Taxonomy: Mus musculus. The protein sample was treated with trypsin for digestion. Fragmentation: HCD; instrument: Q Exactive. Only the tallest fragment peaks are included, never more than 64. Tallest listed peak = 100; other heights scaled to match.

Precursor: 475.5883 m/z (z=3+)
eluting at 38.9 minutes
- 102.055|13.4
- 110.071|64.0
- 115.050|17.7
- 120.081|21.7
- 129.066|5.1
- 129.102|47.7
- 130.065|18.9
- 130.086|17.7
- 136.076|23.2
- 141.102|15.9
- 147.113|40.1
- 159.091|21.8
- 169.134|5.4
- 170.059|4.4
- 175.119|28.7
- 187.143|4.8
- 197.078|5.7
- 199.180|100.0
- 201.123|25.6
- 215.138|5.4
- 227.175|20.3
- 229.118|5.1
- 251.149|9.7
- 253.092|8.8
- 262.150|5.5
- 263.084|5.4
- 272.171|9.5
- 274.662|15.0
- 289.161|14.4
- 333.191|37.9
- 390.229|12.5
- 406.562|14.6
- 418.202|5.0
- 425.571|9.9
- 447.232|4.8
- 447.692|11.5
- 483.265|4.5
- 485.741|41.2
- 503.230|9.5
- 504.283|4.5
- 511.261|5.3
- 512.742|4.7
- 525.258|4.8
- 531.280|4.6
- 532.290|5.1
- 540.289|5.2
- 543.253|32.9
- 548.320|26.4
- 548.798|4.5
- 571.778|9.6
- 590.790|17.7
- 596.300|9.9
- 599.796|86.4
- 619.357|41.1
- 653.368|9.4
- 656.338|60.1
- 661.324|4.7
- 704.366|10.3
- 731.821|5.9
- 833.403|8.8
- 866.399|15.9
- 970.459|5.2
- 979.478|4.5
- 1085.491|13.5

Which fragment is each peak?
* 147.113 = y1 +K
* 333.191 = y2 +W
* 704.366 = y4 +K(gg)E
* 833.403 = y5 +E
* 970.459 = y6 +H
* 485.741 = y6++
* 1085.491 = y7 +D
* 543.253 = y7++
* 599.796 = y8++ +L
* 656.338 = y9++ +I
* 227.175 = b2 +II
* 129.102 = y1-H2O
* 130.086 = y1-NH3
* 590.790 = y8-H2O++
* 199.180 = a2
* 201.123 = LD-CO internal
* 229.118 = LD internal
* 253.092 = DH internal
* 102.055 = immonium E
* 110.071 = immonium H
* 159.091 = immonium W

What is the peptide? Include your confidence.
IILDHEK(gg)EWK
P(correct): 0.99
Other possibilities: none in contention

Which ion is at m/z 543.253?
m/z 543.253: y7++, the last 7 residues (DHEKEWK), charge 2+.

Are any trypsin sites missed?
None present.